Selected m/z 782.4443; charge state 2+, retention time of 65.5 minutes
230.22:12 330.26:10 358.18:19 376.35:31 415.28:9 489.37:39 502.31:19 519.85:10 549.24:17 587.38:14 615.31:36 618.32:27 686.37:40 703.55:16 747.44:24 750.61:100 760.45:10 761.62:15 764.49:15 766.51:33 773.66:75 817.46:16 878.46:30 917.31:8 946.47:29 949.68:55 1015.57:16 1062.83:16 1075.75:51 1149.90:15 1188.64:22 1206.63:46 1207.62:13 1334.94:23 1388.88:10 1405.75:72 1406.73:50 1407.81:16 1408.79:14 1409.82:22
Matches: {"[TMT6plex]-QGSLAMEELK[TMT6plex]": "high"}
Mass error: -0.2 ppm
Bond coverage: 9 of 9
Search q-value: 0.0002
Protein match: Leukosialin (SPN, P16150)
Species: Homo sapiens
Measured neutral mass: 1562.874 Da
Order not fixed by the main ion series: none
Annotated peaks:
330.26 a1
358.18 b1
376.35 y1
415.28 b2
489.37 y2
502.31 b3
587.38 a4
615.31 b4
618.32 y3
686.37 b5
747.44 y4
773.66 p-H2O²⁺
817.46 b6
878.46 y5
946.47 b7
949.68 y6
1188.64 b9
1206.63 y9
1207.62 y9 isotope

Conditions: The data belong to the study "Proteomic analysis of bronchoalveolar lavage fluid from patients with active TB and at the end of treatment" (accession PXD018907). The sample under study is from Homo sapiens. Experimental condition: material: bronchoalveolar lavage fluid supernatant; mixed groups: active TB pretreatment and end of treatment in one TMT set; extract: albumin and IgG depleted, C18 StageTip fractionated peptides; fraction: fraction 3. The protease used was trypsin. MS instrument: Orbitrap Fusion Lumos | fragmentation: CID. Fragment m/z values are accurate only to about 0.5.